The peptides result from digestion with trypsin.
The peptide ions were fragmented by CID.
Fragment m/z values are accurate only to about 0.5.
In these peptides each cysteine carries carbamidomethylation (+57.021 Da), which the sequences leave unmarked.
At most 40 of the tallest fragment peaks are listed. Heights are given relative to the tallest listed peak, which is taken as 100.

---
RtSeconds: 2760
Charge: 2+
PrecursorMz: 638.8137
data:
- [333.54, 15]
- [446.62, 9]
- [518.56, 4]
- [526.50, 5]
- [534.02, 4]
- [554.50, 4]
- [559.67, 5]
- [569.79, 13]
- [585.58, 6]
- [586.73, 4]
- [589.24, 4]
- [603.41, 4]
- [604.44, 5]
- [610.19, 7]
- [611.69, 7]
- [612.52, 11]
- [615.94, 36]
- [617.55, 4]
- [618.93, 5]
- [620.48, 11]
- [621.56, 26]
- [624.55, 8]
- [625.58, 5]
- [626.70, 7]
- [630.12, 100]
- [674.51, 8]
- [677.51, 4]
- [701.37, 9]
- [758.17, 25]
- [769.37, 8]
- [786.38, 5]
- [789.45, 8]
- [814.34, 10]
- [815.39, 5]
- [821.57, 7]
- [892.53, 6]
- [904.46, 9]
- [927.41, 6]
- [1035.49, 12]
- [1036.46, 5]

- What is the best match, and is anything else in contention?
  QLMDDDLLGTR (firm, 99%)

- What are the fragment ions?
  y3 at 333.54 | y4 at 446.62 | y9++ at 518.56 | b5 at 603.41 | parent-H2O++ at 630.12 | y6 at 674.51 | b6-NH3 at 701.37 | y7 at 789.45 | b7-NH3 at 814.34 | b7-NH3 isotope at 815.39 | y8 at 904.46 | b8-NH3 at 927.41 | y9 at 1035.49 | y9 isotope at 1036.46

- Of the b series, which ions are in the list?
  b5.

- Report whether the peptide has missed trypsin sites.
  No.

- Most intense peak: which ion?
  m/z 630.12 is parent-H2O++: the whole peptide after loss of water.